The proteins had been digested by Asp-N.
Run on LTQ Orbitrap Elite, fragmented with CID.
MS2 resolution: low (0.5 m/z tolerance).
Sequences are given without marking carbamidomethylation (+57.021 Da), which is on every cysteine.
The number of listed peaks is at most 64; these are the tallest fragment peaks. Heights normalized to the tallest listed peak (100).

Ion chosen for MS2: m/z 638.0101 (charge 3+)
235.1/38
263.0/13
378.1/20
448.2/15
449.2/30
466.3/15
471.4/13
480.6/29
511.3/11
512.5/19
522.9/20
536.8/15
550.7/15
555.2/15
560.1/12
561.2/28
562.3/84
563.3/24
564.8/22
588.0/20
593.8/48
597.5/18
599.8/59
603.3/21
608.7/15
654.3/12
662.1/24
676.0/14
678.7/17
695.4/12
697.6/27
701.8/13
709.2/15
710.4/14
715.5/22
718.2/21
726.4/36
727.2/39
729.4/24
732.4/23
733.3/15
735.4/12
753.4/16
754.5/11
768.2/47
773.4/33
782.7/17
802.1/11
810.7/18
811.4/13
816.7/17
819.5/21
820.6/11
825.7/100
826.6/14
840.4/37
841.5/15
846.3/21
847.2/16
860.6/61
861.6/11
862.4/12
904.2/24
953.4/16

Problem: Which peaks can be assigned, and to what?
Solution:
ion	m/z
y7	753.4
y8 +S	840.4
y9 +L	953.4
y12^2 +RKL	676.0
y13^2 +I	732.4
y14^2 +A	768.2
y15^2 +D	825.7
y16^3 +F	599.8
b2 +DF	263.0
b3 +D	378.1
b4 +A	449.2
b5 +I	562.3
b6 +R	718.2
b9^2 +KLL	536.8
b12^2 +SEK	709.2
b13^2 +F	782.7
b15^2 +GV	860.6
b16^2 +S	904.2
y7-H2O	735.4
a2	235.1
b5+i	563.3
y8+i	841.5

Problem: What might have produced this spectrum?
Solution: DFDAIRKLLSEKFGVSS
Est. probability: 99%

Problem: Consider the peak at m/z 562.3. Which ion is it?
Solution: mz=562.3; ion=b5; description=the first 5 residues (DFDAI), charge 1+